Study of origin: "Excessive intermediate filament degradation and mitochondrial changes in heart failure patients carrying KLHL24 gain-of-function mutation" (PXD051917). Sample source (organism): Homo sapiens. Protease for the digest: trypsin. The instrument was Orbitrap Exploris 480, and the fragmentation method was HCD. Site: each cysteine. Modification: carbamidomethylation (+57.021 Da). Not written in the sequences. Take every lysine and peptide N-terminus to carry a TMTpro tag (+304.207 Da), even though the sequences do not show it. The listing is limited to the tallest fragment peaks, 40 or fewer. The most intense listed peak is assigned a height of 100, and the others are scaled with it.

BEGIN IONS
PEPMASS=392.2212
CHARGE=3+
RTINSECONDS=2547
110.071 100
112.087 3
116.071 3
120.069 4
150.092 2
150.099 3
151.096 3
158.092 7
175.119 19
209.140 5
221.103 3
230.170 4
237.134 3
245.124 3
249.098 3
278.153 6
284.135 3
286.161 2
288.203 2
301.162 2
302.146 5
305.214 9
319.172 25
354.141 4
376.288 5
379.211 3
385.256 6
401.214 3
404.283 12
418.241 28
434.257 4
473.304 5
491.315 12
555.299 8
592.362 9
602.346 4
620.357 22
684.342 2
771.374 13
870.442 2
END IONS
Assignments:
110.07 → imm. H
112.09 → imm. R-NH3
158.09 → y1-NH3
175.12 → y1
209.14 → int(HV-CO)
237.13 → int(HV)
245.12 → y2-NH3
278.15 → y5++
301.16 → y3-H2O
302.15 → y3-NH3
305.21 → whole tag
319.17 → y3
354.14 → int(SEH)
376.29 → a1
379.21 → b4++
401.21 → y4-NH3
404.28 → b1
418.24 → y4
473.30 → b2-H2O
491.32 → b2
555.30 → y5
592.36 → a3
602.35 → b3-H2O
620.36 → b3
684.34 → y6
771.37 → y7
Leading candidate: VSEHVGSR
Match probability: 0.99
Calculated monoisotopic mass: 1173.6427 Da
Error: -0.8 ppm
Explained intensity: 88%
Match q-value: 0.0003
Residues whose order the peaks leave open: G6-S7